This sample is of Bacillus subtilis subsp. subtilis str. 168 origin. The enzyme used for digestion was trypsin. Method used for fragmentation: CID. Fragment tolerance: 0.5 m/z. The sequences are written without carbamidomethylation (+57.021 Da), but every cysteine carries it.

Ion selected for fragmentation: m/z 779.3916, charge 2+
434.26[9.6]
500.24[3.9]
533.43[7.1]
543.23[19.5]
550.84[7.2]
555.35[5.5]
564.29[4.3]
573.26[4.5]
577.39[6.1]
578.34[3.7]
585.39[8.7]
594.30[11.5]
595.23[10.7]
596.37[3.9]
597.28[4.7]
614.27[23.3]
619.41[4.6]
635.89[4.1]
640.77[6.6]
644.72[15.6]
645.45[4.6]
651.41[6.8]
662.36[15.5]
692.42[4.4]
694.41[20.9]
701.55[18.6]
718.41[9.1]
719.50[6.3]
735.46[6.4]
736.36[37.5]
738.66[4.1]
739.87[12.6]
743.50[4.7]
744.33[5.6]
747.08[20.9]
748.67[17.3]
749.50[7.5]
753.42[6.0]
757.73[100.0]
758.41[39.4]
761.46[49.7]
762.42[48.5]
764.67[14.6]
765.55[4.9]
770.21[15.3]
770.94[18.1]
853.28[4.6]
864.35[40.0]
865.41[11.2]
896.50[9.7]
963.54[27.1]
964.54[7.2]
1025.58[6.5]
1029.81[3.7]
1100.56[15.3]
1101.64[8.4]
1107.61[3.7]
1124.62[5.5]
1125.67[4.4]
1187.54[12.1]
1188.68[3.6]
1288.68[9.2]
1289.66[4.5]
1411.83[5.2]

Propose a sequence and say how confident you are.
* [Carbamyl]-LITSHVSDEVSAEK (0.85)

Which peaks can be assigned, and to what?
434.26 y4 | 533.43 y5 | 550.84 y10^2 | 577.39 b5-18 | 585.39 y11-18^2 | 594.30 y11^2 | 644.72 y12^2 | 662.36 y6 | 694.41 b6 | 701.55 y13^2 | 753.42 a7 | 770.21 precursor-18^2 | 864.35 y8 | 865.41 y8 M+1 | 896.50 b8 | 963.54 y9 | 964.54 y9 M+1 | 1025.58 b9 | 1100.56 y10 | 1101.64 y10 M+1 | 1124.62 b10 | 1125.67 b10 M+1 | 1187.54 y11 | 1188.68 y11 M+1 | 1288.68 y12 | 1289.66 y12 M+1 | 1411.83 b13